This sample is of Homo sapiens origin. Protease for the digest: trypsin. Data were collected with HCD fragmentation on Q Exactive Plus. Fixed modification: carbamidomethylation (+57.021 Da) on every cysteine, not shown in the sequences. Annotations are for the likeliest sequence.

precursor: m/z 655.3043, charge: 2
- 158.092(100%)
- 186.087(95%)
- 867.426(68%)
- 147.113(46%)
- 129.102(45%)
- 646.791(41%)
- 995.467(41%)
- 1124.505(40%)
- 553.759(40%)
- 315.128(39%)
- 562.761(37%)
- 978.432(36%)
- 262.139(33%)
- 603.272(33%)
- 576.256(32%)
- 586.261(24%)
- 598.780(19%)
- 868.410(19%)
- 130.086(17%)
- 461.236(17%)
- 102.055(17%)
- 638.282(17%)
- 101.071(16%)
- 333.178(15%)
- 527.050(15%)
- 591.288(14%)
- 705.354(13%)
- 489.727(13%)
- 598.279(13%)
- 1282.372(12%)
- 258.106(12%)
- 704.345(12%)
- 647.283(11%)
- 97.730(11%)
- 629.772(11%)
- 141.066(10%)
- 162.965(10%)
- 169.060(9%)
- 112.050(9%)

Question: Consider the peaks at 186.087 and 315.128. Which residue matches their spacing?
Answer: Observed 129.041, residue mass 129.043, matched to glutamate (E).

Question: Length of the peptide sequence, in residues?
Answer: A total of 11 residues.

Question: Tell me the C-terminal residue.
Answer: It is lysine (K).

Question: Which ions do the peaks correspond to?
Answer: 147.11 is y(1) +K, 262.14 is y(2) +D, 333.18 is y(3) +A, 461.24 is y(4) +Q, 576.26 is y(5) +D, 704.35 is y(6) +K, 867.43 is y(7) +Y, 995.47 is y(8) +Q, 1124.51 is y(9) +E, 562.76 is y(9)++, 598.28 is y(10)++ +A, 186.09 is b(2) +NA, 315.13 is b(3) +E, 129.10 is y(1)-H2O, 130.09 is y(1)-NH3, 978.43 is y(8)-NH3, 489.73 is y(8)-NH3++, 553.76 is y(9)-H2O++, 169.06 is b(2)-NH3, 158.09 is a(2), 646.79 is prec-NH3++, 258.11 is internal-EQ, 101.07 is imm Q, 102.06 is imm E, 598.78 is y(10)++ isotope

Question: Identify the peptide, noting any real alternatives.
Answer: {"NAEQYKDQADK": "confident"}

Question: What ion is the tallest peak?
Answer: For m/z 158.092, the assignment is a(2): the first 2 residues (NA), charge 1+, minus CO.

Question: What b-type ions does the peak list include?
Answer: b2 and b3.